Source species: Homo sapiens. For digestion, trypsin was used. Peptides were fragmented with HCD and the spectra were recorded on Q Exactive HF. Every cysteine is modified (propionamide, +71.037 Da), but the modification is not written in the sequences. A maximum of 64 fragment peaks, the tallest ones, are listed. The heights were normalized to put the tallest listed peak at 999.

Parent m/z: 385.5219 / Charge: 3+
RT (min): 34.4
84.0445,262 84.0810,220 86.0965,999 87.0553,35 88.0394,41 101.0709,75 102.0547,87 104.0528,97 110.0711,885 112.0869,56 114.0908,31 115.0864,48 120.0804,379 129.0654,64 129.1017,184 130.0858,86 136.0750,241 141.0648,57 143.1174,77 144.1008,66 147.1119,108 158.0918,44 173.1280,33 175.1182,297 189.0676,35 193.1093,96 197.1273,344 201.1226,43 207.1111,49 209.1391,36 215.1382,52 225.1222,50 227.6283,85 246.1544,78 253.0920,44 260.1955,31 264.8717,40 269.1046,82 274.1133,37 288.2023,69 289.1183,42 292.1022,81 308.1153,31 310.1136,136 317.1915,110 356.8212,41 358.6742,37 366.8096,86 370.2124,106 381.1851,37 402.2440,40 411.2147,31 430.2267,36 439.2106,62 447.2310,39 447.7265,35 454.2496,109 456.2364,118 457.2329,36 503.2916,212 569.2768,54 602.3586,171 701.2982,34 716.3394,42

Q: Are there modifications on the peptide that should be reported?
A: The answer is no.

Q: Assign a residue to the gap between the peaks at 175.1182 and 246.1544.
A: The residue mass of alanine (A) is 71.0371, which matches the gap of 71.0362.

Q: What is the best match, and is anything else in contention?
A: HMGLFDHAAR
Chance of being right: 99%

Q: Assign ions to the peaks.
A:
- 175.1182: y1 +R
- 246.1544: y2 +A
- 317.1915: y3 +A
- 454.2496: y4 +H
- 227.6283: y4++
- 569.2768: y5 +D
- 716.3394: y6 +F
- 358.6742: y6++
- 269.1046: b2 +HM
- 439.2106: b4 +GL
- 701.2982: b6 +FD
- 158.0918: y1-NH3
- 308.1153: b3-H2O
- 411.2147: a4
- 189.0676: internal-MG
- 253.0920: internal-DH
- 86.0965: imm(L/I)
- 88.0394: imm(D)
- 104.0528: imm(M)
- 110.0711: imm(H)
- 112.0869: imm(R-NH3)
- 120.0804: imm(F)

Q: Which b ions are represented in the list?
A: b2, b4 and b6.